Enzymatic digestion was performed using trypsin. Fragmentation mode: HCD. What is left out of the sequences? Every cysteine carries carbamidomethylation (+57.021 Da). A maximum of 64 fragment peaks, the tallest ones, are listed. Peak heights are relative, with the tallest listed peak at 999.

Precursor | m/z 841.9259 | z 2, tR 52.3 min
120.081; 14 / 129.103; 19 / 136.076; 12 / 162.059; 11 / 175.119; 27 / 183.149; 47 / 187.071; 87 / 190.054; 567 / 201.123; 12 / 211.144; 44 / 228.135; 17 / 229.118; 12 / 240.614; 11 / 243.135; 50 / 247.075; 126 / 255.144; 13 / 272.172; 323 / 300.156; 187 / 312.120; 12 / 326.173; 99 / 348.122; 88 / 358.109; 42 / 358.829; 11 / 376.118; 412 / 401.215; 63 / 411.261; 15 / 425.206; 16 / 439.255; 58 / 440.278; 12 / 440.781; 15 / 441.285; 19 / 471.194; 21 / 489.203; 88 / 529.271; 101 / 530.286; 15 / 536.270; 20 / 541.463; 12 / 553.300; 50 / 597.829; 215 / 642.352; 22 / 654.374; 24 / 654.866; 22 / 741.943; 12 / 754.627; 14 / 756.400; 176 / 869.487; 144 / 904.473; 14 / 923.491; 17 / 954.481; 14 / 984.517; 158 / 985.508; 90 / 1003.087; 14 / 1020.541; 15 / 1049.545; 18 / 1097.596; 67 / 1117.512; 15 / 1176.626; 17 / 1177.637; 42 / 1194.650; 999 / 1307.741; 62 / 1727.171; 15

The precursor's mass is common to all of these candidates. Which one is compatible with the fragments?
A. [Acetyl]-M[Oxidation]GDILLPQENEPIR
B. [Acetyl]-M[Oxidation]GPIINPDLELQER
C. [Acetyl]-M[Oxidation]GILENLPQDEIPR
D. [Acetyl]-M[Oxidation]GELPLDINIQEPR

D

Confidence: 99%
Explained peaks: y1 175.119; y2 272.172; y3 401.215; y4 529.271; y5 642.352; y6 756.400; y7 869.487; y8 984.517; y9 1097.596; y10 1194.650; y10^2 597.829; y11 1307.741; y11^2 654.374; b1 190.054; b2 247.075; b3 376.118; b4 489.203; y2-NH3 255.144; b3-CH4SO 312.120; b3-H2O 358.109; b4-CH4SO 425.206; b4-H2O 471.194; a1 162.059; a3 348.122; int. LP-CO 183.149; int. GE 187.071; int. LD-CO 201.123; int. LP 211.144; int. IN 228.135; int. LD 229.118; int. EL 243.135; int. GEL 300.156; int. PLD 326.173; int. LPLD 439.255; int. PLDIN 553.300